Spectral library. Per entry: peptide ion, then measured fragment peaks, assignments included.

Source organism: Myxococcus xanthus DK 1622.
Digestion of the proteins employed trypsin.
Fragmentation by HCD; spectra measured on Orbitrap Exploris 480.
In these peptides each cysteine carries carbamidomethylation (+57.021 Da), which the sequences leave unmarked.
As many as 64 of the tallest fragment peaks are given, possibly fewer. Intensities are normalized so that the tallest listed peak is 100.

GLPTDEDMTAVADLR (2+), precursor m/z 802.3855
(261.160 3), (268.166 4) b3, (288.119 6), (288.203 39) y2, (296.124 4) internal PTD-H2O
(314.134 11) internal PTD, (325.225 3), (339.204 4), (359.157 3), (403.230 4) y3
(410.240 3), (443.177 8) internal PTDE, (457.198 2), (474.267 11) y4, (540.191 2)
(558.204 11) internal PTDED, (564.289 6), (573.336 8) y5, (613.255 2), (644.373 11) y6
(689.241 4) internal PTDEDM, (708.328 9) y13-H2O²⁺, (717.332 100) y13²⁺, (719.313 7), (745.420 17) y7
(771.433 3), (790.288 2), (817.068 2), (817.272 3), (832.396 4)
(856.088 4), (856.291 8), (856.492 6), (856.695 5), (856.897 3)
(858.463 3), (861.320 3), (870.297 3), (870.499 4), (870.702 2)
(870.900 2), (876.461 13) y8, (886.501 4), (886.751 6), (918.526 2)
(918.774 3), (946.491 2), (960.392 3) b9, (967.551 3), (967.804 5)
(968.055 4), (991.487 17) y9, (1032.511 5), (1033.516 8), (1120.531 12) y10
(1127.570 10), (1146.431 5), (1181.659 6), (1181.999 7), (1182.337 5)
(1235.557 21) y11, (1336.604 15) y12, (1346.587 5), (1433.656 10) y13
Probability correct: 99%